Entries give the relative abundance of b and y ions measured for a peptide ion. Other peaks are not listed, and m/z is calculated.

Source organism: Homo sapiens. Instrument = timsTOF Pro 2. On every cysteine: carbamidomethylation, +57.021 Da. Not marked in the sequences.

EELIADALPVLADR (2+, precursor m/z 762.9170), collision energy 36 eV
259.0925:80 b_2
372.1765:100 b_3
670.3882:82 y_6
742.3618:34 b_7
783.4723:59 y_7
854.5094:68 y_8
969.5364:43 y_9
1040.5735:37 y_10

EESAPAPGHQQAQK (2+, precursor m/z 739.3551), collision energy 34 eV
259.0925:28 b_2
346.1245:44 b_3
417.1616:50 b_4
474.2671:51 y_4
585.2515:46 b_6
602.3256:20 y_5
739.3257:37 b_8
739.3846:23 y_6
796.4060:44 y_7
876.3846:47 b_9
893.4588:81 y_8
964.4959:58 y_9
1004.4432:32 b_10
1061.5487:100 y_10
1132.5018:16 b_11
1132.5858:29 y_11
1219.6178:17 y_12
1331.5974:17 b_13

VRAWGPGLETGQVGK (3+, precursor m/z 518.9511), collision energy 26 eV
256.1768:29 b_2
303.2027:5 y_3
334.1874:46 b_6++
362.6981:45 b_7++
419.2401:40 b_8++
431.2613:32 y_4
483.7614:42 b_9++
488.2827:29 y_5
493.2693:25 y_10++
513.2932:46 b_4
534.2853:37 b_10++
570.3147:33 b_5
589.3304:100 y_6
626.8253:57 b_12++
718.3730:51 y_7
724.3889:71 b_7
831.4570:11 y_8
837.4730:52 b_8
888.4785:55 y_9
966.5156:33 b_9
1252.6433:10 b_12

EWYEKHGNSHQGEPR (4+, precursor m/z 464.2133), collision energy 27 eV
272.1717:75 y_2
401.2143:54 y_3
458.2358:62 y_4
462.7177:67 y_8++
491.2285:84 y_9++
559.7579:61 y_10++
586.2944:69 y_5
623.8054:60 y_11++
688.3267:65 y_12++
723.3533:22 y_6
810.3853:72 y_7
924.4282:31 y_8
981.4497:53 y_9
1118.5085:100 y_10

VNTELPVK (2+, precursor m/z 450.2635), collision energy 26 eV
343.2340:66 y_3
444.2089:41 b_4
456.3181:37 y_4
557.2930:29 b_5
585.3607:24 y_5
686.4083:93 y_6
800.4512:100 y_7

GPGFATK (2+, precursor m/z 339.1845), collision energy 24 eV
248.1605:81 y_2
319.1976:70 y_3
359.1714:85 b_4
466.2660:76 y_4
523.2875:100 y_5
620.3402:51 y_6

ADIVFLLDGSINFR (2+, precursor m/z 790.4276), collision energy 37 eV
300.1554:46 b_3
399.2238:41 b_4
436.2303:23 y_3
546.2922:100 b_5
636.3464:45 y_5
659.3763:92 b_6
693.3679:73 y_6
772.4603:11 b_7
808.3948:58 y_7
921.4789:94 y_8
944.5088:10 b_9
1031.5408:27 b_10
1034.5629:43 y_9
1181.6313:22 y_10
1280.6997:19 y_11
1393.7838:23 y_12

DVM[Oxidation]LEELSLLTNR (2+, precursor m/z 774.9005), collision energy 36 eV
362.1380:15 b_3
390.2096:38 y_3
475.2221:45 b_4
503.2936:39 y_4
604.2647:32 b_5
616.3777:48 y_5
703.4097:100 y_6
733.3073:26 b_6
816.4938:35 y_7
846.3914:28 b_7
933.4234:14 b_8
945.5364:52 y_8
1046.5074:9 b_9
1074.5790:21 y_9
1159.5916:3 b_10
1187.6631:14 y_10
1260.6392:9 b_11
1334.6985:7 y_11

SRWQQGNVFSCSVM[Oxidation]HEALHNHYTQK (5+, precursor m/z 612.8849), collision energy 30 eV
244.1404:81 b_2
376.2191:63 y_3
430.2197:66 b_3
464.2252:64 y_7++
478.7385:59 b_8++
520.7672:82 y_8++
539.2824:55 y_4
556.2858:35 y_9++
558.2783:71 b_4
620.8071:55 y_10++
676.3413:44 y_5
686.3369:99 b_5
689.3365:58 y_11++
743.3583:85 b_6
762.8542:84 y_12++
768.8542:62 b_13++
790.3842:67 y_6
812.3884:58 y_13++
842.3719:39 b_14++
855.9045:89 y_14++
857.4012:100 b_7
927.4431:44 y_7
935.9198:61 y_15++
956.4697:41 b_8
979.4358:41 y_16++
1052.9700:43 y_17++
1102.5043:50 y_18++
1103.5381:80 b_9
1240.6069:26 y_10

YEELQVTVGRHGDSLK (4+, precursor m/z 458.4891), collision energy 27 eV
293.1132:17 b_2
347.2289:19 y_3
422.1558:43 b_3
435.2330:42 y_8++
462.2558:48 y_4
484.7672:46 y_9++
535.2399:26 b_4
535.2911:100 y_10++
584.8253:52 y_11++
648.8546:24 y_12++
656.3362:18 y_6
663.2985:70 b_5
705.3966:30 y_13++
762.3668:29 b_6
769.9179:23 y_14++
786.3761:40 b_14++
869.4588:5 y_8
968.5272:13 y_9
1019.5044:23 b_9
1069.5748:27 y_10
1168.6433:23 y_11

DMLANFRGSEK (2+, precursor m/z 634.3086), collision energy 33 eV
276.1554:92 y_2
360.1588:62 b_3
363.1874:36 y_3
420.2089:63 y_4
431.1959:68 b_4
576.3100:21 y_5
723.3784:100 y_6
837.4213:91 y_7
848.4083:22 b_7
908.4584:75 y_8
992.4619:55 b_9
1021.5425:38 y_9
1121.5044:60 b_10
1152.5830:31 y_10

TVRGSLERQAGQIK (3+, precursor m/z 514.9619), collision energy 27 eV
260.1969:14 y_2
372.2060:15 b_7++
445.2769:6 y_4
450.2565:19 b_8++
501.2780:15 b_5
514.2858:30 b_9++
516.3140:5 y_5
549.8044:16 b_10++
565.3198:13 y_10++
578.3151:13 b_11++
593.8306:9 y_11++
614.3621:11 b_6
642.3444:100 b_12++
644.3726:9 y_6
671.8811:20 y_12++
698.8864:14 b_13++
743.4046:18 b_7
899.5057:2 b_8
929.5163:10 y_8
1283.6815:17 b_12

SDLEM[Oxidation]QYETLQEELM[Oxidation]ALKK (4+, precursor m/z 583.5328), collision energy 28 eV
275.2078:27 y_2
459.3289:48 y_4
489.2704:80 y_8++
553.2997:51 y_9++
592.2283:100 b_5
609.8417:26 y_10++
660.3656:84 y_11++
719.4484:31 y_6
720.2869:84 b_6
724.8869:53 y_12++
806.4186:97 y_13++
848.4910:23 y_7
870.4479:12 y_14++
883.3502:62 b_7
977.5336:31 y_8
1008.4868:65 y_16++
1105.5922:56 y_9
1448.7665:71 y_12

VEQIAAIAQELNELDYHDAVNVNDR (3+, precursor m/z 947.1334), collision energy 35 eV
357.1768:57 b_3
470.2609:100 b_4
541.2980:47 b_5
601.7811:39 y_10++
612.3351:22 b_6
725.4192:56 b_7
780.3578:43 y_13++
796.4564:73 b_8
893.9214:38 y_15++
924.5149:45 b_9
958.4427:62 y_16++
1022.4720:68 y_17++
1057.9905:40 y_18++
1062.5159:85 b_19++
1114.5326:29 y_19++
1150.0511:11 y_20++
1185.5697:21 y_21++
1242.1117:57 y_22++
1522.8112:26 b_14